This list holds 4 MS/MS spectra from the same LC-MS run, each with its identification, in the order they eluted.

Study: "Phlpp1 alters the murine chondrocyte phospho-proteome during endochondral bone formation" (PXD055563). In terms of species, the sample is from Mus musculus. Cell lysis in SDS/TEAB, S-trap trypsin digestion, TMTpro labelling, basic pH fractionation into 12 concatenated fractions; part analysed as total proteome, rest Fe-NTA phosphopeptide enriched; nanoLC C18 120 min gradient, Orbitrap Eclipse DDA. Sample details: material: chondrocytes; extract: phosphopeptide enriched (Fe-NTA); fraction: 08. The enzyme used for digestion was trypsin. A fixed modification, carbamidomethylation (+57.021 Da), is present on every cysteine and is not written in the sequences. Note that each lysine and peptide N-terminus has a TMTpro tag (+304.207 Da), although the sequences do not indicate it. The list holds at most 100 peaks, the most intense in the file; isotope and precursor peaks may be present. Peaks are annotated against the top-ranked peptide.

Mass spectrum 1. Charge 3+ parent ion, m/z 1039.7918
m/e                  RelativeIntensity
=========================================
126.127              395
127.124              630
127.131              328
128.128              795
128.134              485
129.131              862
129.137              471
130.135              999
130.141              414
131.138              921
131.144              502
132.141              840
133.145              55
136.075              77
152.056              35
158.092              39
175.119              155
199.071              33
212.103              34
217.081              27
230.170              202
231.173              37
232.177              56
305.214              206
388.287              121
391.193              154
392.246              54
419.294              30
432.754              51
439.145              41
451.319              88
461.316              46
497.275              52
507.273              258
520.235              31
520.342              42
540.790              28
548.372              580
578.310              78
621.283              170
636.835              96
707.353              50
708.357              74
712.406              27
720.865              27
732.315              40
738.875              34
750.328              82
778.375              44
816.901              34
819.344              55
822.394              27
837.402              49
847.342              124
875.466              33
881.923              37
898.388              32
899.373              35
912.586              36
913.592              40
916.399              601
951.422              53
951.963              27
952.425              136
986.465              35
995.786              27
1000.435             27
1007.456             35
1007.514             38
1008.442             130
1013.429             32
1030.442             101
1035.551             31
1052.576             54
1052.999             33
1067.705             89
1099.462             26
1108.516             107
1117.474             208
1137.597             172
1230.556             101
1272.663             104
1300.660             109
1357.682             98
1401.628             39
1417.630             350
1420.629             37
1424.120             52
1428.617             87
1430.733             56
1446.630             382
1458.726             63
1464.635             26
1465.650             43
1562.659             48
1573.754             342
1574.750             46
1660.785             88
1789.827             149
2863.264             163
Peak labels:
126.127	reporter ion
127.124	reporter ion
127.131	reporter ion
128.128	reporter ion
128.134	reporter ion
129.131	reporter ion
129.137	reporter ion
130.135	reporter ion
130.141	reporter ion
131.138	reporter ion
131.144	reporter ion
132.141	reporter ion
133.145	reporter ion
136.075	Y immonium
158.092	y1-NH3
175.119	y1
305.214	cleaved tag
391.193	y3
461.316	b1
497.275	b6^2
520.235	y4
540.790	b7^2
621.283	y5
712.406	b4-NH3
720.865	b11-H2O^2
732.315	y6-H2O
750.328	y6
778.375	b12-NH3^2
819.344	y7-H3PO4
875.466	b5-NH3
916.399	y8-H3PO4
986.465	b16-NH3^2
1013.429	y19-H3PO4^2
1030.442	y9-H3PO4
1117.474	y10-H3PO4
1137.597	b8
1230.556	y11-H3PO4
1272.663	a9
1300.660	b9
1357.682	b10
1430.733	a11
1446.630	y13-H3PO4
1458.726	b11
Plausible peptides:
1. RGPNYTSGYGTNSELSNPS[Phospho]ETESER isolated at M+1 90%

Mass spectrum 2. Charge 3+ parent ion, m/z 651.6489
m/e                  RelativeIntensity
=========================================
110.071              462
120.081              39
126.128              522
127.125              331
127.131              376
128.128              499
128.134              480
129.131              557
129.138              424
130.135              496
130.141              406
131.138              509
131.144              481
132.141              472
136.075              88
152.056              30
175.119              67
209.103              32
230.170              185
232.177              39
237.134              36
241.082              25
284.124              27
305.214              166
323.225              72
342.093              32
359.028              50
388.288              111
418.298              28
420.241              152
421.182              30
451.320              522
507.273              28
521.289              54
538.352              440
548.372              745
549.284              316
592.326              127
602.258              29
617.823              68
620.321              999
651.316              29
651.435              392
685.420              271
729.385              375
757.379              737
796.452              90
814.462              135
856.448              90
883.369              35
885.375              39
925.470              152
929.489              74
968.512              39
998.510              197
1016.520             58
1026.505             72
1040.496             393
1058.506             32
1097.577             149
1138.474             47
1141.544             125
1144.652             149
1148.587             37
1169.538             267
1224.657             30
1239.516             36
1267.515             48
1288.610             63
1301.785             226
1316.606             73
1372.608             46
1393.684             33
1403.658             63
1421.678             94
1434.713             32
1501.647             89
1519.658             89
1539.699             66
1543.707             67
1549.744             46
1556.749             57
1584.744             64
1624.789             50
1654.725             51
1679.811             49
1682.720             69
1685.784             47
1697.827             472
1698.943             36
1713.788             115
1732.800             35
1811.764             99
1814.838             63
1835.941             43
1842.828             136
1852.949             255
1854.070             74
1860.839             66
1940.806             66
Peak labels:
110.071	H immonium
120.081	F immonium
126.128	reporter ion
127.125	reporter ion
127.131	reporter ion
128.128	reporter ion
128.134	reporter ion
129.131	reporter ion
129.138	reporter ion
130.135	reporter ion
130.141	reporter ion
131.138	reporter ion
131.144	reporter ion
132.141	reporter ion
209.103	int AH
237.134	int HV
305.214	cleaved tag
420.241	b1
451.320	y1
521.289	a2
538.352	y2
549.284	b2
592.326	a3
617.823	y8-H3PO4^2
620.321	b3
651.316	precursor^3
685.420	y3
729.385	a4
757.379	b4
796.452	y4-H2O
814.462	y4
856.448	b5
925.470	b6-H3PO4
929.489	y5
998.510	y6-H3PO4
1040.496	b7-H3PO4
1097.577	y7-H3PO4
1138.474	b7
1169.538	b8-H3PO4
1239.516	a8
1267.515	b8
1316.606	b9-H3PO4
1403.658	y9
1434.713	y10-H3PO4
Plausible peptides:
1. DEAHVS[Phospho]DEFSK isolated at M+1 99%

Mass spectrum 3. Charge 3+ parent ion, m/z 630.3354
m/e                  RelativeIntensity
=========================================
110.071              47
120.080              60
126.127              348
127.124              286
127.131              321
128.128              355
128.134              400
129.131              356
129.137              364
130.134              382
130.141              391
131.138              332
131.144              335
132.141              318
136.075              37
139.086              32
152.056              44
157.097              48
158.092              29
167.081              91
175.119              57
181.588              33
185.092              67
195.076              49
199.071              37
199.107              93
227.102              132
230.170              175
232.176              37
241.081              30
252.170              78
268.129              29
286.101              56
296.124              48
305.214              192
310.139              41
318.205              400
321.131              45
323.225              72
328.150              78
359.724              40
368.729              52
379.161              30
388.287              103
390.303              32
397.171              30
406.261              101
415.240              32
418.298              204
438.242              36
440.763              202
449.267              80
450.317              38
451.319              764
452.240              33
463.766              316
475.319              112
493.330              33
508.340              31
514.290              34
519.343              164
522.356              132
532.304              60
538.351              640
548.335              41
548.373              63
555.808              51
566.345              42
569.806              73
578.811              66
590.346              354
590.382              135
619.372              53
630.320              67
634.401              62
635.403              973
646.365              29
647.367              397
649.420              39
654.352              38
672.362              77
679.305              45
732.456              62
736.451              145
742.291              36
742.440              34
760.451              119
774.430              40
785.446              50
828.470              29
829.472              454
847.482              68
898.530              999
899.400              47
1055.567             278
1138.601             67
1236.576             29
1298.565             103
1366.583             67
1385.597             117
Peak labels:
126.127	reporter ion
127.124	reporter ion
127.131	reporter ion
128.128	reporter ion
128.134	reporter ion
129.131	reporter ion
129.137	reporter ion
130.134	reporter ion
130.141	reporter ion
131.138	reporter ion
131.144	reporter ion
132.141	reporter ion
157.097	int PS-CO
167.081	int PS-H2O
185.092	int PS
199.107	int TP
227.102	int PE
305.214	cleaved tag
310.139	int PET-H2O
318.205	y3^2
328.150	int PET
359.724	y4-H2O^2
368.729	y4^2
390.303	a1
418.298	b1
451.319	y1
475.319	b2
538.351	y2
590.346	b3
619.372	a4
635.403	y3
647.367	b4
732.456	a5
736.451	y4
742.440	b5-H2O
760.451	b5
829.472	b6-H3PO4
847.482	y5-H2O
1055.567	b8-H3PO4
1236.576	b9-H2O
Plausible peptides:
1. LGN[Deamidated]GLS[Phospho]PETPSK 90%

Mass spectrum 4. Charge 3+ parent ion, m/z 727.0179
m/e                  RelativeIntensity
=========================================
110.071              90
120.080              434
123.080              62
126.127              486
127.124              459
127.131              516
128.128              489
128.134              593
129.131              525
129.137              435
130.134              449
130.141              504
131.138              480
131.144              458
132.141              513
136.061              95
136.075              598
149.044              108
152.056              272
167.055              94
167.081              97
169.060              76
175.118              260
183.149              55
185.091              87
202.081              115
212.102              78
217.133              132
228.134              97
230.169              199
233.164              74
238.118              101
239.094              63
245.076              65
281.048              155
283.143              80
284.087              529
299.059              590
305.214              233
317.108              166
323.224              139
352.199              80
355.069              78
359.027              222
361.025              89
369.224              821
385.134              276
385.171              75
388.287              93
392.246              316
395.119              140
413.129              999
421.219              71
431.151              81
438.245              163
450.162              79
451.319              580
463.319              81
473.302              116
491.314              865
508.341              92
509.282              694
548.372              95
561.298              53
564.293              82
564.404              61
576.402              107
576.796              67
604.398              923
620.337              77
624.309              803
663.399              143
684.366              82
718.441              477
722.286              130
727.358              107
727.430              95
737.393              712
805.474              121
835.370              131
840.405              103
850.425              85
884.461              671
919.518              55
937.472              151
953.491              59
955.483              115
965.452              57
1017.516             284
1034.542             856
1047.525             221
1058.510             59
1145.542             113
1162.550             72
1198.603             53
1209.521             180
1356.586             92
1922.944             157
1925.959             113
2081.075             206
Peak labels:
120.080	F immonium
126.127	reporter ion
127.124	reporter ion
127.131	reporter ion
128.128	reporter ion
128.134	reporter ion
129.131	reporter ion
129.137	reporter ion
130.134	reporter ion
130.141	reporter ion
131.138	reporter ion
131.144	reporter ion
132.141	reporter ion
136.075	Y immonium
175.118	y1
202.081	int NS
228.134	int LN
305.214	cleaved tag
317.108	int SND
352.199	y3-NH3
369.224	y3
392.246	b1
431.151	int NSND
438.245	y4-H3PO4
463.319	a2
473.302	b2-H2O
491.314	b2
509.282	y5-H3PO4
576.402	a3
604.398	b3
624.309	y6-H3PO4
718.441	b4
722.286	y6
737.393	y7-H3PO4
805.474	b5
835.370	y7
884.461	y8-H3PO4
919.518	b6
1017.516	b7-NH3
1034.542	b7
1047.525	y9-H3PO4
1162.550	y10-H3PO4
Plausible peptides:
1. SVLNSNDYFIDAS[Phospho]PPR 99%